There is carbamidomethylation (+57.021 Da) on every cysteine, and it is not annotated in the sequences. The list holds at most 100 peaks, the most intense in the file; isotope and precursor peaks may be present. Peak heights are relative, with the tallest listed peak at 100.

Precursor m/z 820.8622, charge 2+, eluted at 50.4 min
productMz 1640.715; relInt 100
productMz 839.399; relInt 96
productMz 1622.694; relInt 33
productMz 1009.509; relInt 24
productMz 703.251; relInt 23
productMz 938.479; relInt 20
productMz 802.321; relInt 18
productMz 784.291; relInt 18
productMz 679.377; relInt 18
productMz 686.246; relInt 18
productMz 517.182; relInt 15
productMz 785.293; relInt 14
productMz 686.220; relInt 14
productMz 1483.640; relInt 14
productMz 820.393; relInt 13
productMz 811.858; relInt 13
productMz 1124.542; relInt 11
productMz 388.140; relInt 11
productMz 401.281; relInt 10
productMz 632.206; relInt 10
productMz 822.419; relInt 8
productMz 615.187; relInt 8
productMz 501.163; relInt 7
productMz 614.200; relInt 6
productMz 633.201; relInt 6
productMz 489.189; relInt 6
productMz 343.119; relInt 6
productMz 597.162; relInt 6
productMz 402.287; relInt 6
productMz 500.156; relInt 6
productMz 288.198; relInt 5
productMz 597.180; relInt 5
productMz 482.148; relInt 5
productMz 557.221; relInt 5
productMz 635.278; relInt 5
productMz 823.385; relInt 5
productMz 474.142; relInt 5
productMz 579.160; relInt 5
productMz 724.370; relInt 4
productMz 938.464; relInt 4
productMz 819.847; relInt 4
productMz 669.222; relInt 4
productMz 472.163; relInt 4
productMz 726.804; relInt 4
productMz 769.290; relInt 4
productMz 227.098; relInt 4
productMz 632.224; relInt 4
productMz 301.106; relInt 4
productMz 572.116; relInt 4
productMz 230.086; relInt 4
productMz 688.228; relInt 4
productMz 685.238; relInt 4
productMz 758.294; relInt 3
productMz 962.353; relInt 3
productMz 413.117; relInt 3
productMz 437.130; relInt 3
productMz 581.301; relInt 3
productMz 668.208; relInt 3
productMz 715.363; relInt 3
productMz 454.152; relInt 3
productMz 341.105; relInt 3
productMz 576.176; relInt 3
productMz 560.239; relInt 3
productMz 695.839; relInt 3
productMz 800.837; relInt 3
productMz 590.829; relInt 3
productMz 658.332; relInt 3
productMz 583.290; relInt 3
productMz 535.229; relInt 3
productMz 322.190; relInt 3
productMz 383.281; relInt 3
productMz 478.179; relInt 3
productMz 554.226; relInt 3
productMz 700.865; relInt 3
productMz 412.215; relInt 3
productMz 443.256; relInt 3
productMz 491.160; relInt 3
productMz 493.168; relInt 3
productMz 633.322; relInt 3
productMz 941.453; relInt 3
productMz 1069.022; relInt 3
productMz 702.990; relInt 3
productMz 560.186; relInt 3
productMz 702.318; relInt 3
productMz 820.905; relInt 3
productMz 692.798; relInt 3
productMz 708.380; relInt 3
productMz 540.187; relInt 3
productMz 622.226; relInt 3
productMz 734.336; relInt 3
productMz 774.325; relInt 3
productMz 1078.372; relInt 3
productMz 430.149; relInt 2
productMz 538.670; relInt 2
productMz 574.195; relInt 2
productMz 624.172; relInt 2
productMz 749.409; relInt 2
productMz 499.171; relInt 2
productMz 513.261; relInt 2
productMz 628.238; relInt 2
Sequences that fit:
- SADNEDAVCDYLLR (prob. 0.99)
PTMs: only the fixed ones; Formula: C67H105N19O27S; Share of listed intensity explained: 54%; Observed mass: 1639.710 Da; Order not shown by the fragments: S1-N4, D10-Y11, L13-R14
Marked peaks:
y2	288.20
b4	388.14
y3	401.28
y3 M+1	402.29
internal DNED	474.14
b5-H2O	499.17
b5-NH3	500.16
b5	517.18
b6-H2O	614.20
b6-NH3	615.19
b6	632.22
y5	679.38
b7-H2O	685.24
b7-NH3	686.22
b7	703.25
a8	774.33
b8	802.32
precursor-H2O 2+	811.86
y6	839.40
y7	938.48
b9	962.35
y8	1009.51
y9	1124.54
precursor	1640.72

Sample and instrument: The protease here was trypsin.